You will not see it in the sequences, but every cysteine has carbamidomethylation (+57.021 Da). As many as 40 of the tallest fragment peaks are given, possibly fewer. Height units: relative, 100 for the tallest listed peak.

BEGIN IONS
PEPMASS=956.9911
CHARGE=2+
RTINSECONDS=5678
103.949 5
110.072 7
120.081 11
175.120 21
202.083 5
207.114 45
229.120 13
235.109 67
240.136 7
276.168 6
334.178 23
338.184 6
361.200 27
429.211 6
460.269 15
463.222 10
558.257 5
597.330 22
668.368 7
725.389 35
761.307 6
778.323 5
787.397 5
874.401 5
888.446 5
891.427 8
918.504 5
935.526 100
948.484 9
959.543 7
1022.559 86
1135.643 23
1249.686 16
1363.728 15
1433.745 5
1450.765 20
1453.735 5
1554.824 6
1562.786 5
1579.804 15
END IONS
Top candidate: SFVESNNLSPIGAHVWR
Confidence: very strong
Chemical formula: C86H129N25O25 | Explained intensity: 90% | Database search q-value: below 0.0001 | Species: Candida albicans | Observed mass: 1911.968 Da
Fragment annotation: 935.526 (y8) | 1022.559 (y9) | 235.109 (b2) | 207.114 (a2) | 725.389 (y6) | 361.200 (y2) | 1135.643 (y10) | 334.178 (b3) | 597.330 (y4) | 175.120 (y1) | 1450.765 (y13) | 1249.686 (y11) | 1579.804 (y14) | 460.269 (y3) | 1363.728 (y12) | 229.120 (internal VE) | 120.081 (imm. F) | 463.222 (b4) | 948.484 (precursor-NH3 2+) | 891.427 (b8) | 110.072 (imm. H) | 668.368 (y5) | 429.211 (internal SNNL) | 1562.786 (y14-NH3) | 1433.745 (y13-NH3) | 918.504 (y8-NH3) | 874.401 (b8-NH3) | 202.083 (internal SN)

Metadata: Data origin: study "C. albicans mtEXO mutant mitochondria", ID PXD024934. Sample species: Candida albicans. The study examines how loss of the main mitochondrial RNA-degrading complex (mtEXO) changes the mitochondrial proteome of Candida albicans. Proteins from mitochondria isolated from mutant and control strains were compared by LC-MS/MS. Digested with trypsin. MS/MS on LTQ Orbitrap Elite, fragmentation by HCD.